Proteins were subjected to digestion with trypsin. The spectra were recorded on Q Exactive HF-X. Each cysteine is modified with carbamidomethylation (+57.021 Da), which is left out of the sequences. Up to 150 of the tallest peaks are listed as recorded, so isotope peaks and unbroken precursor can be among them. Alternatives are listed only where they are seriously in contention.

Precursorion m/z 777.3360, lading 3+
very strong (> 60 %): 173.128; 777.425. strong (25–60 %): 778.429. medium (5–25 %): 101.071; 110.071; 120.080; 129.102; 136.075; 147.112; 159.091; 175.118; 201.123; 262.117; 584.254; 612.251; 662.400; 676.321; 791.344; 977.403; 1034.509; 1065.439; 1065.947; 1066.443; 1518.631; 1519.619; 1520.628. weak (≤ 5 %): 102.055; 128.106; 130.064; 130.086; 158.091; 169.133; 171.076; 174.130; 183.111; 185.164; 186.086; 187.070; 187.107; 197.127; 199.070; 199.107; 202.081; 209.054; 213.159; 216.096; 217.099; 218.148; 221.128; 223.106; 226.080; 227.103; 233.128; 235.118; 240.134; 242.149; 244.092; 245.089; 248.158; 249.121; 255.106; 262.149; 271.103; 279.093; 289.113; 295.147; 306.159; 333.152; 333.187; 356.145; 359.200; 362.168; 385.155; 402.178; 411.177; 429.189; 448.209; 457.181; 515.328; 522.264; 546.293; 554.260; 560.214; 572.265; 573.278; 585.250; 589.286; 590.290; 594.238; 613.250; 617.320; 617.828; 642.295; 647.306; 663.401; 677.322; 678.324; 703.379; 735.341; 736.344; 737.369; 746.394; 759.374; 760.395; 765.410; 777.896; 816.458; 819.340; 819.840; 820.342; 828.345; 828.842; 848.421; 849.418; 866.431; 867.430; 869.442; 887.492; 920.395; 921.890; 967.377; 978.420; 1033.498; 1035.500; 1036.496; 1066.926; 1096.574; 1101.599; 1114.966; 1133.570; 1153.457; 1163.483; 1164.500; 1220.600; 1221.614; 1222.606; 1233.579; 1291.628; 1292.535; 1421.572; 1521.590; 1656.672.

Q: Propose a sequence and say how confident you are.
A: TVSNSWHPEEWGEDSPWMR
Estimated confidence: very high, 99%

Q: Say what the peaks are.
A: 102.06 imm. E; 110.07 imm. H; 158.09 y1-17; 159.09 imm. W; 173.13 a2; 174.13 a2 iso1; 175.12 y1; 183.11 b2-18; 187.07 internal-GE; 187.11 internal-VS; 199.11 internal-PE-28; 201.12 b2; 202.08 internal-SN; 227.10 internal-PE; 235.12 internal-HP; 271.10 internal-SNS-18; 289.11 internal-SNS; 295.15 y4^2; 306.16 y2; 356.15 internal-PEE; 411.18 internal-SWH; 572.27 y4-17; 584.25 b10^2; 589.29 y4; 590.29 y4 iso1; 676.32 y5; 677.32 y5 iso1; 678.32 y5 iso2; 791.34 y6; 828.35 y13^2; 828.84 y13^2 iso1; 920.40 y7; 977.40 y8; 1065.44 y17^2; 1065.95 y17^2 iso1; 1066.44 y17^2 iso2; 1114.97 y18^2; 1163.48 y9; 1292.54 y10; 1421.57 y11; 1518.63 y12

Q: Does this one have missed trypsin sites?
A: It has none.

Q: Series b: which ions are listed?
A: b2 and b10.

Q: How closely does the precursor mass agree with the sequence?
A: Against the calculated m/z of 777.3359, the error is +0.1 ppm.

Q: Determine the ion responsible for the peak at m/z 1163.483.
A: m/z 1163.483 is labelled y9, which refers to the last 9 residues (WGEDSPWMR), charge 1+.